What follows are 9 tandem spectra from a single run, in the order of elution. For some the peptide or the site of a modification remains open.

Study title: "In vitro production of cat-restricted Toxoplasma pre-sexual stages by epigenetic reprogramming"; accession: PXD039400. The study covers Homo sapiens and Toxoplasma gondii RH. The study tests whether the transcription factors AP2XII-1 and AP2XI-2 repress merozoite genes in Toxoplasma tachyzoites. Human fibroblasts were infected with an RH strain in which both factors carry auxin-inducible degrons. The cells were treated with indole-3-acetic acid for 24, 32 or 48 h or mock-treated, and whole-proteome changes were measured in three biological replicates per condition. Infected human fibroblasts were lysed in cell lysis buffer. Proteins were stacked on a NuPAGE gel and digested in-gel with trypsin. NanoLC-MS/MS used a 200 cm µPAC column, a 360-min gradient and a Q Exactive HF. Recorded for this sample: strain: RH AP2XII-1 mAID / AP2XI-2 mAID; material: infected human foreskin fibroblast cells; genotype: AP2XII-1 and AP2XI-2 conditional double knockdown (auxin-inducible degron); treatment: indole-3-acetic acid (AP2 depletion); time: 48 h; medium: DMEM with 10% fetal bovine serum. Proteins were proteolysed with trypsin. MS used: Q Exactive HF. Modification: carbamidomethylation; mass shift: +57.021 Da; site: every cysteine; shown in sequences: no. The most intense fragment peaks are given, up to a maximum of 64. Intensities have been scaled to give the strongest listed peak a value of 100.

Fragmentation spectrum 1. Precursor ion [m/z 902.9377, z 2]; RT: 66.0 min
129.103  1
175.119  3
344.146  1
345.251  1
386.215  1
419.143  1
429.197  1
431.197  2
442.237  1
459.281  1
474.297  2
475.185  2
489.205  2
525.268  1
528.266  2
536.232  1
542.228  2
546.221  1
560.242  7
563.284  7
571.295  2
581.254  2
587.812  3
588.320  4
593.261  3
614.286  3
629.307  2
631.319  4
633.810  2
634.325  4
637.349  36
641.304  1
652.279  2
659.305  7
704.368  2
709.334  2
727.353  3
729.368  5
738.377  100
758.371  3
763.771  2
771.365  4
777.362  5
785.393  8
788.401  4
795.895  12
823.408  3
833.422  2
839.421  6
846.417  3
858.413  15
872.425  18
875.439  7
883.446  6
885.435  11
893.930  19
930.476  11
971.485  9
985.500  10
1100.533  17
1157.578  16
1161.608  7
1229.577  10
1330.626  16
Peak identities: y1 +R = 175.119 | y4 +GPG = 386.215 | y6 +NE = 629.307 | y8 +GV = 785.393 | y9 +S = 872.425 | y10 +I = 985.500 | y11 +D = 1100.533 | y12 +E = 1229.577 | y13 +T = 1330.626
Candidate: LTMQTEDISGVNEGPGR as its M+1 isotope
Match confidence: confident
PTMs: none; Share of listed intensity explained: 19%; Protein's organism: Toxoplasma gondii; Measured neutral mass: 1803.861 Da (M+1 peak)

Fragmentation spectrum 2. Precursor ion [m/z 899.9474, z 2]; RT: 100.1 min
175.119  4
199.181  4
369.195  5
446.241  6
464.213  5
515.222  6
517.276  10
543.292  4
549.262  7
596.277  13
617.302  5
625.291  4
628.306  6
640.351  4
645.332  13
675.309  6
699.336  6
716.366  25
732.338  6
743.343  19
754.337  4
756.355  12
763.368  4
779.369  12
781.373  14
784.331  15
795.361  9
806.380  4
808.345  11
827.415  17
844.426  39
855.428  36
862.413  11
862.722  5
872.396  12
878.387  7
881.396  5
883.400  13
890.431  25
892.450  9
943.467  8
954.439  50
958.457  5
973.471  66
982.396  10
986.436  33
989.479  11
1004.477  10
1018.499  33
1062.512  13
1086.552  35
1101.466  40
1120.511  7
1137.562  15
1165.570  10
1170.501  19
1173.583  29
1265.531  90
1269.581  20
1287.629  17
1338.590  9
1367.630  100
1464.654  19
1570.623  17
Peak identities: y8 = 943.467 | b4 = 515.222 | b5 +L = 628.306 | b6 +A = 699.336 | b7 +G = 756.355 | b8 +V = 855.428 | b9 +Y = 1018.499 | b10 +F = 1165.570 | b12 +SD = 1367.630 | y7-NH3 = 763.368 | b12-H2O(2+) = 675.309 | precursor-H2O(2+) = 890.431
Candidate: NREDLAGVYFSDVNAK as its M+1 isotope
Match confidence: confident
PTMs: none; Share of listed intensity explained: 23%; Protein's organism: Toxoplasma gondii; Measured neutral mass: 1797.880 Da (M+1 peak)

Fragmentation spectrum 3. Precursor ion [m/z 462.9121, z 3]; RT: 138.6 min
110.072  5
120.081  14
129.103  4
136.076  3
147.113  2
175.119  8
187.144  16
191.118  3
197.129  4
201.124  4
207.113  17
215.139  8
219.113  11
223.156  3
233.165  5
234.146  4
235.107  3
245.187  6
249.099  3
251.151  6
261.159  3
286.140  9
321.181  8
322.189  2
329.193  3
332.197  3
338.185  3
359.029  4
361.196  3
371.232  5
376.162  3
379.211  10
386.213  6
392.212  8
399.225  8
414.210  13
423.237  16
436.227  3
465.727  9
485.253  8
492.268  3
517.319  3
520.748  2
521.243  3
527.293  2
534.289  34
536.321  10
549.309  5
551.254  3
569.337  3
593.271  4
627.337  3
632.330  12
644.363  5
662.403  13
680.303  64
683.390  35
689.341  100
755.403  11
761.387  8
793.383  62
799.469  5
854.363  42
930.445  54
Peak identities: y1 +R = 175.119 | y5 = 549.309 | b2 +HL = 251.151 | b3 +A = 322.189 | b4 +G = 379.211 | b5 +G = 436.227 | b4-H2O = 361.196 | a2 = 223.156 | imm. H = 110.072 | imm. F = 120.081
Candidate: HLAGGPFASGLGFR
Match confidence: doubtful
Measured neutral mass: 1385.714 Da

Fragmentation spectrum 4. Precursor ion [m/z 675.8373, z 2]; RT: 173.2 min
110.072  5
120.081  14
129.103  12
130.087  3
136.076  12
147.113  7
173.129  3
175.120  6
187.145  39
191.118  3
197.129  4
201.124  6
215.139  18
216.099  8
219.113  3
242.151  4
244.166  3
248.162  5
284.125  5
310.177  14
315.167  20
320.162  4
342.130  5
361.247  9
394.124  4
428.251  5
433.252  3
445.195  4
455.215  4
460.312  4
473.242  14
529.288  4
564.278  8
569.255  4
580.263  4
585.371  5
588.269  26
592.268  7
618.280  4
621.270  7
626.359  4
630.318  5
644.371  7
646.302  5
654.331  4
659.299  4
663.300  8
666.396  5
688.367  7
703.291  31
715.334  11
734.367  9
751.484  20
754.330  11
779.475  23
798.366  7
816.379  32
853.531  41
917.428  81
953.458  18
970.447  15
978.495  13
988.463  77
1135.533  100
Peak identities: y1 +K = 147.113 | y2 +Y = 310.177 | y3 +Y = 473.242 | y4 +D = 588.269 | y5 +D = 703.291 | y6 +L = 816.379 | y7 +T = 917.428 | y8 +A = 988.463 | y9 +F = 1135.533 | b2 +TL = 215.139 | y1-H2O = 129.103 | y1-NH3 = 130.087 | y6-H2O = 798.366 | y8-H2O = 970.447 | b2-H2O = 197.129 | a2 = 187.145 | FA-CO internal = 191.118 | FA internal = 219.113 | FAT internal = 320.162 | DDY internal = 394.124 | TLDD internal = 445.195 | imm. F = 120.081 | imm. Y = 136.076
Candidate: TLFATLDDYYK as its M+1 isotope
Match confidence: confident
PTMs: none; Share of listed intensity explained: 61%; Protein's organism: Toxoplasma gondii; Measured neutral mass: 1349.660 Da (M+1 peak)

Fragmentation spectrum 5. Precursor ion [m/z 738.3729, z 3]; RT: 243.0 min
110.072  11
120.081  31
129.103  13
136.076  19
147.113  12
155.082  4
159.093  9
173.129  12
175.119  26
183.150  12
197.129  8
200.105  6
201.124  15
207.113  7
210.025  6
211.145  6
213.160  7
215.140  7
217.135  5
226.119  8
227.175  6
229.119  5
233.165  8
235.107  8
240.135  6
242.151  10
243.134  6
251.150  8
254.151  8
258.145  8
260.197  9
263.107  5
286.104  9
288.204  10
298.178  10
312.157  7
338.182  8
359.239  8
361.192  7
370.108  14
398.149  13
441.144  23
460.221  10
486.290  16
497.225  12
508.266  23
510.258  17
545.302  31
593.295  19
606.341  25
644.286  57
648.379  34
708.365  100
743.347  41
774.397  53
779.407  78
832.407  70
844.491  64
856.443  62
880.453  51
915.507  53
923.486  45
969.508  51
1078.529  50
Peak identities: y1 +R = 175.119 | y2 +L = 288.204 | y3 +A = 359.239 | y5 +AD = 545.302 | y6 +Y = 708.365 | y7 +A = 779.407 | y8 +T = 880.453 | b3 +EMH = 398.149 | b4 +V = 497.225 | b5 +F = 644.286 | b6 +V = 743.347 | b7 +I = 856.443 | b8 +L = 969.508 | b10(2+) +TD = 593.295 | y4-NH3(2+) = 229.119 | LT-H2O internal = 197.129 | AY-CO internal = 207.113 | VI internal = 213.160 | LT internal = 215.140 | IL internal = 227.175 | AY internal = 235.107 | imm. H = 110.072 | imm. F = 120.081 | imm. Y = 136.076
Candidate: EMHVFVILTDM(ox)TAYADALR as its M+1 isotope
Match confidence: fairly confident
PTMs: oxidation on M11; Share of listed intensity explained: 48%; Protein's organism: Toxoplasma gondii; Measured neutral mass: 2212.097 Da (M+1 peak)

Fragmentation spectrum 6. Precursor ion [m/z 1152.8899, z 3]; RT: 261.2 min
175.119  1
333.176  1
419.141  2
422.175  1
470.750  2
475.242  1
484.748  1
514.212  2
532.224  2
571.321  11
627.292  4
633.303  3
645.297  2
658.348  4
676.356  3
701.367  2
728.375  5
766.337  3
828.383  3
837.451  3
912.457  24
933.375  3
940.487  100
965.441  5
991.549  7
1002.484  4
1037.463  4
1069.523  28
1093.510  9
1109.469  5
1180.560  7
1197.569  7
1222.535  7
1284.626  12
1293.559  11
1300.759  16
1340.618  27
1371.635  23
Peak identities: y1 +R = 175.119 | y5 = 571.321 | y6 +S = 658.348 | y9 +PNA = 940.487 | y9(2+) = 470.750 | y10 +E = 1069.523 | y11 +Q = 1197.569 | y12 +S = 1284.626 | y13 +S = 1371.635 | b5 = 532.224 | b6 +I = 645.297 | y11-NH3 = 1180.560 | y26-NH3(2+) = 1340.618 | b5-H2O = 514.212 | b6-H2O = 627.292 | SESD internal = 419.141
Candidate: ISESDILELAVAHAETDMSASSQEPNASPEAVR as its M+2 isotope
Match confidence: fairly confident
PTMs: none; Share of listed intensity explained: 66%; Protein's organism: Toxoplasma gondii; Measured neutral mass: 3455.648 Da (M+2 peak)

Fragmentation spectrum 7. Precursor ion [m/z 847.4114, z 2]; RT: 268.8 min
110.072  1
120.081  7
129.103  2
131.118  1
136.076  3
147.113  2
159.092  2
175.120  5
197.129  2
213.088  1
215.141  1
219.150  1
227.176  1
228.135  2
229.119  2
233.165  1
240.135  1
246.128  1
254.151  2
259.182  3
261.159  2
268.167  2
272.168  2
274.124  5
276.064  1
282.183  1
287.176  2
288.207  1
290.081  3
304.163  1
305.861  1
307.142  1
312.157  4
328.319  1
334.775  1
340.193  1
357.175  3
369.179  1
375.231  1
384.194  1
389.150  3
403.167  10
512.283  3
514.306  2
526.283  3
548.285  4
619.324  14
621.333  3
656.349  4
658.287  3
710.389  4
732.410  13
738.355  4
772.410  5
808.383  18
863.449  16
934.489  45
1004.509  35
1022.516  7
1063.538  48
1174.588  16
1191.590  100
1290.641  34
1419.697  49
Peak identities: y1 +R = 175.120 | y2 +E = 304.163 | y4 +ML = 548.285 | y5 +A = 619.324 | y6 +L = 732.410 | y7 +M = 863.449 | y8 +A = 934.489 | y9 +E = 1063.538 | y10 +Q = 1191.590 | y12 +EV = 1419.697 | b2 +LC = 274.124 | b3 +E = 403.167 | a2 = 246.128 | VQ internal = 228.135 | EV internal = 229.119 | CE internal = 290.081 | EVQ internal = 357.175 | CEV internal = 389.150
Candidate: LCEVQEAMLAMLER as its M+1 isotope
Match confidence: confident
PTMs: only the fixed ones; Share of listed intensity explained: 62%; Protein's organism: Toxoplasma gondii; Measured neutral mass: 1692.808 Da (M+1 peak)

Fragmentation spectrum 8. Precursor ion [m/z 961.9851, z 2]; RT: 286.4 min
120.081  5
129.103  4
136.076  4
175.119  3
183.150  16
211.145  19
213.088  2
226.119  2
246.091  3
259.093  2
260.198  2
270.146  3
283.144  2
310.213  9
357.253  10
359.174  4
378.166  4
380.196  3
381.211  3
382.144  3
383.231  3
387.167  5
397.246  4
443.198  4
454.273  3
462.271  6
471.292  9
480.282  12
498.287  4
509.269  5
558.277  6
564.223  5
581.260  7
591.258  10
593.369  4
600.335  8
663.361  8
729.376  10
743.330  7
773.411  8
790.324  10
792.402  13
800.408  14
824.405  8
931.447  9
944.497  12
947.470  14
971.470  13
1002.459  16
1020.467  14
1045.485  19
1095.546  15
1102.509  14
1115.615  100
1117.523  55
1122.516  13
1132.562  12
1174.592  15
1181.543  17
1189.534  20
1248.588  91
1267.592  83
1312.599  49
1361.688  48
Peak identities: y2 +LK = 260.198 | y3 +P = 357.253 | y4 +N = 471.292 | y5 +E = 600.335 | y6 +E = 729.376 | y7 +A = 800.408 | y8 +F = 947.470 | y10 +SM(ox) = 1181.543 | y11 +M = 1312.599 | b2 +PI = 211.145 | b3 +V = 310.213 | b4 +S = 397.246 | b5 +T = 498.287 | y1-H2O = 129.103 | y4-NH3 = 454.273 | y11-CH4SO = 1248.588 | b5-H2O = 480.282 | b6-H2O = 593.369 | a2 = 183.150 | SM(ox)F internal = 382.144 | imm. F = 120.081
Candidate: PIVSTIMSM(ox)FAEENPLK
Match confidence: fairly confident
PTMs: oxidation on M9; Share of listed intensity explained: 34%; Protein's organism: Toxoplasma gondii; Measured neutral mass: 1921.956 Da

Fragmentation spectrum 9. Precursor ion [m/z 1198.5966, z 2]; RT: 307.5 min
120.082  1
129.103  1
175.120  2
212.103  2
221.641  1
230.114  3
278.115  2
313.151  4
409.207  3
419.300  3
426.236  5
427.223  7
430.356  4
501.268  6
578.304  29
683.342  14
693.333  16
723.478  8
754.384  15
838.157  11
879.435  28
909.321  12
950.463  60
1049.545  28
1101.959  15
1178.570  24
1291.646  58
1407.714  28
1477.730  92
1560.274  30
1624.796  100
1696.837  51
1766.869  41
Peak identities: y1 +R = 175.120 | y5 = 578.304 | y6 +D = 693.333 | y8 +SV = 879.435 | y9 +A = 950.463 | y10 +V = 1049.545 | y11 +E = 1178.570 | y12 +L = 1291.646 | y14 +AD = 1477.730 | y15 +F = 1624.796 | y17 +AA = 1766.869 | b2 +QT = 230.114 | b5 +TLG = 501.268 | b2-H2O = 212.103 | b3-H2O = 313.151 | b4-H2O = 426.236 | b4-NH3 = 427.223 | b7-NH3 = 683.342 | b8-NH3 = 754.384 | imm. F = 120.082
Candidate: QTTLGQAAFADLEVASVDAFQGR as its M+1 isotope
Match confidence: leaning
Not ruled out: QTTLGQ(deam)AAFADLEVASVDAFQGR (doubtful)
Measured neutral mass: 2395.179 Da (M+1 peak)